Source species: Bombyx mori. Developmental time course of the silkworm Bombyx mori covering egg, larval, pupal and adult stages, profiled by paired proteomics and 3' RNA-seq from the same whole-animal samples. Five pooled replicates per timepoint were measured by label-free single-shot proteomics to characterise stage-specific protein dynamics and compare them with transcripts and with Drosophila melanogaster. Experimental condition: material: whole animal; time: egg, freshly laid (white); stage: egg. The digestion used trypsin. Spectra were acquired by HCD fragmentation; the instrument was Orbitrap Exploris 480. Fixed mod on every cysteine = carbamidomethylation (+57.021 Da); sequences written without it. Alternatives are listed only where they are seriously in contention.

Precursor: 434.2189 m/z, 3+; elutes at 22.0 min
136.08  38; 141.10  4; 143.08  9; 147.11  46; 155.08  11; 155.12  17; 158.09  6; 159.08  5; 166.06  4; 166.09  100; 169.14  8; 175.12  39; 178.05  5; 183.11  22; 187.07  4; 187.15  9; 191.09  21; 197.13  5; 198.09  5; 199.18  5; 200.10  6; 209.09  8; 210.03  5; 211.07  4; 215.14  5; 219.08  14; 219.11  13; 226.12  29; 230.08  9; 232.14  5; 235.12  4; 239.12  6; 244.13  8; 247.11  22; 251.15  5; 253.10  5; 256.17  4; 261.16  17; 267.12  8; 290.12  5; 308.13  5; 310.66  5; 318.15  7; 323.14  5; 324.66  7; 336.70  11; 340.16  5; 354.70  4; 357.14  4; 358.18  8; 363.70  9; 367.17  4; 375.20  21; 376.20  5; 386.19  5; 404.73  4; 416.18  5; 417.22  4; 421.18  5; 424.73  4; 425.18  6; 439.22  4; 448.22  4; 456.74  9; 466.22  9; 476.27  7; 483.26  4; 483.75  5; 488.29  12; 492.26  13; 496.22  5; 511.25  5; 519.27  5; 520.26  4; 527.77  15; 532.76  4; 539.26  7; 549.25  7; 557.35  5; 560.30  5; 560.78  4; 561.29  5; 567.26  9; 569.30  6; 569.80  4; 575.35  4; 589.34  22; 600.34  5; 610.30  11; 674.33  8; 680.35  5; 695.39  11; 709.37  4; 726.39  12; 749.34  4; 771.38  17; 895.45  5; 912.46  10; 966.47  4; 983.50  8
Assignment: VM[Oxidation]AAGEHTINNK
ID confidence: very high, 99%
Modified residues: oxidation on M2
Chemical formula: C53H89N17O19S
Monoisotopic mass: 1299.6241 Da
Precursor mass error: +8.2 ppm
Bonds covered: 9 of 11
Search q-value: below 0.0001
Neutral mass: 1299.635 Da
Peak annotations:
147.11 → y1
183.11 → b2-CH4SO
589.34 → y5
247.11 → b2
375.20 → y3
261.16 → y2
527.77 → y10²⁺
492.26 → y9²⁺
219.11 → a2
726.39 → y6
488.29 → y4
912.46 → y8
456.74 → y8²⁺
363.70 → y6²⁺
983.50 → y9
244.13 → y2-NH3
358.18 → y3-NH3
318.15 → b3
200.10 → internal AAG
425.18 → internal GEHT
511.25 → b6-CH4SO
483.75 → y9-NH3²⁺
290.12 → internal M[Oxidation]AA
895.45 → y8-NH3
354.70 → y6-H2O²⁺
483.26 → y9-H2O²⁺
709.37 → y6-NH3
966.47 → y9-NH3
448.22 → y8-NH3²⁺